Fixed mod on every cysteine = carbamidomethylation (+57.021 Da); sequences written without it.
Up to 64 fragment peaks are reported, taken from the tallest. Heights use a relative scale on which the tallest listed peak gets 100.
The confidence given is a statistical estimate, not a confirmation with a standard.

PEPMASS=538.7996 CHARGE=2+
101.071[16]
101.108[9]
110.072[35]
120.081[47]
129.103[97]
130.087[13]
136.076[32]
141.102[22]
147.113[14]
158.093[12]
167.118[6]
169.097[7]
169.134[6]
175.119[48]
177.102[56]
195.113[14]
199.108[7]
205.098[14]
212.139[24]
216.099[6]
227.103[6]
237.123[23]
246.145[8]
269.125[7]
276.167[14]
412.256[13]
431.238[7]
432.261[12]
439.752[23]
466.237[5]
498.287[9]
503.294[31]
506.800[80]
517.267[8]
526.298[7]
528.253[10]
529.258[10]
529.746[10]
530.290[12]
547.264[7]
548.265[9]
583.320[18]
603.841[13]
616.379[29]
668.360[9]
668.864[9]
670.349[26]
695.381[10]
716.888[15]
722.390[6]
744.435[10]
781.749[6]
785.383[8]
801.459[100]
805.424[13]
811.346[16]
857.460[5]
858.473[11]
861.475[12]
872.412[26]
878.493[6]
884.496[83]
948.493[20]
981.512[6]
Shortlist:
* KM[Oxidation]GQLASGIR [0.99]
Formula: C44H81N15O14S
Share of listed intensity explained: 40%
Backbone bonds with an ion: 7 of 9
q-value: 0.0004
Protein's organism: Homo sapiens
Residues the ladder does not order: S7-I9
Interpreted peaks: y1 +R = 175.12, y4 +SGI = 432.26, y5 +A = 503.29, y6 +L = 616.38, y7 +Q = 744.44, y8 +G = 801.46, y9 +M[Oxidation] = 948.49, y1-17 = 158.09, y9-64 = 884.50, y9-17^2+ = 466.24, b2-64 = 212.14, a1 = 101.11, precursor-64^2+ = 506.80, precursor-17^2+ = 530.29, int. ASG = 216.10, Imm-Q = 101.07

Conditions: The sample derives from Homo sapiens. The sample: strain: VCaP; material: prostate cancer cell line. Protease for the digest: trypsin. The measurements used Q Exactive Plus as the mass spectrometer and HCD for fragmentation.